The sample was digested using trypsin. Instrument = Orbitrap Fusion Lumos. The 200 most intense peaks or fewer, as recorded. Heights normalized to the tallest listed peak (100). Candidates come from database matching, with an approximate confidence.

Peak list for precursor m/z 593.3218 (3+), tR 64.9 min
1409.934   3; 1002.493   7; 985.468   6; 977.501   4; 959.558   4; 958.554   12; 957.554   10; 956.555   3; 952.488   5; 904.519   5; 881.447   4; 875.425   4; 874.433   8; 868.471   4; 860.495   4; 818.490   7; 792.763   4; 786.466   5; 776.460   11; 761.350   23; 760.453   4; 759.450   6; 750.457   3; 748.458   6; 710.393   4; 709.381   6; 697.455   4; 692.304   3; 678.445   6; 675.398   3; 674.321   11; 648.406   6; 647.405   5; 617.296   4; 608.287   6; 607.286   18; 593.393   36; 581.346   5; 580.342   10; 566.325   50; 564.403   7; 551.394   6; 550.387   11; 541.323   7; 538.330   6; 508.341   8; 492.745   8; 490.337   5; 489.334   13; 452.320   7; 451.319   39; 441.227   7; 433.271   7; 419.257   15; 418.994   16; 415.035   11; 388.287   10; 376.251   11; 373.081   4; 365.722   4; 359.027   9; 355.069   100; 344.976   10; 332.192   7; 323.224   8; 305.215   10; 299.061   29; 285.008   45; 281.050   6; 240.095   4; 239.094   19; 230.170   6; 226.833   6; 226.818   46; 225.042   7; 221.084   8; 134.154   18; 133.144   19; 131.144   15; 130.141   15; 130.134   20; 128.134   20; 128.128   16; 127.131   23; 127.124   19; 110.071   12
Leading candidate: (tmtpro)-NFPIQLSGGEQQR [0.99]
Theoretical neutral mass: 1776.9443 Da | Precursor error: -0.4 ppm | Share of listed intensity explained: 32% | Bond coverage: 7 of 12 | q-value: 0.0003 | Observed mass: 1776.944 Da
Ions assigned: 566.325 b2 | 761.350 y7 | 127.131 reporter ion | 130.134 reporter ion | 128.134 reporter ion | 133.144 reporter ion | 127.124 reporter ion | 134.154 reporter ion | 128.128 reporter ion | 130.141 reporter ion | 131.144 reporter ion | 419.257 b1 | 674.321 y6 | 776.460 b4 | 305.215 tag ion | 874.433 y8 | 492.745 y9-H2O^2 | 1002.493 y9 | 538.330 a2 | 985.468 y9-NH3 | 904.519 b5 | 617.296 y5